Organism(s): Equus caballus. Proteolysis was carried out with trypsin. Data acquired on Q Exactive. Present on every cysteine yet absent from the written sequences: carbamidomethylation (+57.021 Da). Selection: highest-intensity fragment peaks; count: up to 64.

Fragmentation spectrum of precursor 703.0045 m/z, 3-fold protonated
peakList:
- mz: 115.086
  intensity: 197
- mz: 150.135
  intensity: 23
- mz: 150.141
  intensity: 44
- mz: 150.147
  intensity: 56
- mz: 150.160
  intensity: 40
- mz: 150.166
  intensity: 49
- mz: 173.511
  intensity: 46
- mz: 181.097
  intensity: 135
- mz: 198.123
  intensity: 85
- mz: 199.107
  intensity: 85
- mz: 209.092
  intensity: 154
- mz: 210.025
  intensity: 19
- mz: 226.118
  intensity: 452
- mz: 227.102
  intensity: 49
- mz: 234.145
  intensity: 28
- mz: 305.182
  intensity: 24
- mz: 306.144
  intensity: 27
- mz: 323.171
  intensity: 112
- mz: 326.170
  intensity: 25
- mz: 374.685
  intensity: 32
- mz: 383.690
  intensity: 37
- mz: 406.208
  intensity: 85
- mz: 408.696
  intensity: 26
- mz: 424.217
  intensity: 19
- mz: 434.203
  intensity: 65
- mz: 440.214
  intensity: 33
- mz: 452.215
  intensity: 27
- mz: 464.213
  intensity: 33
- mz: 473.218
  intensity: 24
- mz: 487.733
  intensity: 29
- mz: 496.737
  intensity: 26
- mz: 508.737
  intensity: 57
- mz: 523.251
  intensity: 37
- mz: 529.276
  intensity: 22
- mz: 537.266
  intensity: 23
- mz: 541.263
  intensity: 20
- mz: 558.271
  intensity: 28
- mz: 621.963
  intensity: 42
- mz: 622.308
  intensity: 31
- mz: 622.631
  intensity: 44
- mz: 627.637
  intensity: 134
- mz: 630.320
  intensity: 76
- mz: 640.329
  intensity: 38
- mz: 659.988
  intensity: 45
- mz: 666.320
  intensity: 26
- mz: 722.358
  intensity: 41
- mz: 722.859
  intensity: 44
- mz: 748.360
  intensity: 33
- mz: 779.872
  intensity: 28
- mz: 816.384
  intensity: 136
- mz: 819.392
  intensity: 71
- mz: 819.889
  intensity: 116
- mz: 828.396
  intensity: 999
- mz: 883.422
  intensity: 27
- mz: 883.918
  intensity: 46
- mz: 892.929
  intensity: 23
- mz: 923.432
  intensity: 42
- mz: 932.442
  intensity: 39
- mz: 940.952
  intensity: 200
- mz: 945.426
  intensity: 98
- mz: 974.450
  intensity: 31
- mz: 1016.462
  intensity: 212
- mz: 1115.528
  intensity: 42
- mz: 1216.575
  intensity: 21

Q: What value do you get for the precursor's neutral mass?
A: Neutral mass: 2105.992 Da; formula: (m/z − 1.00728) × 3.

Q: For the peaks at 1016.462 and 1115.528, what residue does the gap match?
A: The gap equals 99.066 and corresponds to valine (V), which has a residue mass of 99.068.

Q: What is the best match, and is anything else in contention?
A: EPPQPDLNTVAEGETSHASK
Conf.: 0.99
Other candidates: n/a

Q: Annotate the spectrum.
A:
m/z 828.396: y16++
m/z 226.118: PQ internal
m/z 1016.462: y10
m/z 940.952: y18++
m/z 209.092: b2-H2O
m/z 816.384: y8
m/z 627.637: y18+++
m/z 819.889: y16-NH3++
m/z 323.171: PPQ internal
m/z 945.426: y9
m/z 199.107: a2
m/z 198.123: PQ-CO internal
m/z 630.320: y6
m/z 819.392: y16-H2O++
m/z 434.203: b4-H2O
m/z 508.737: y10++
m/z 227.102: b2
m/z 883.918: y17-NH3++
m/z 659.988: y19+++
m/z 722.859: y14++ 13C
m/z 1115.528: y11
m/z 722.358: y14++
m/z 932.442: y18-NH3++
m/z 640.329: PDLNTV internal
m/z 464.213: y9-H2O++
m/z 440.214: PDLN internal
m/z 974.450: b9-H2O
m/z 234.145: y2
m/z 779.872: y15++
m/z 558.271: y11++
m/z 452.215: b4
m/z 883.422: y17-H2O++
m/z 306.144: b3-H2O
m/z 408.696: y8++
m/z 326.170: PDL internal
m/z 473.218: y9++
m/z 305.182: y3
m/z 529.276: y5
m/z 1216.575: y12
m/z 541.263: PDLNT internal
m/z 424.217: a4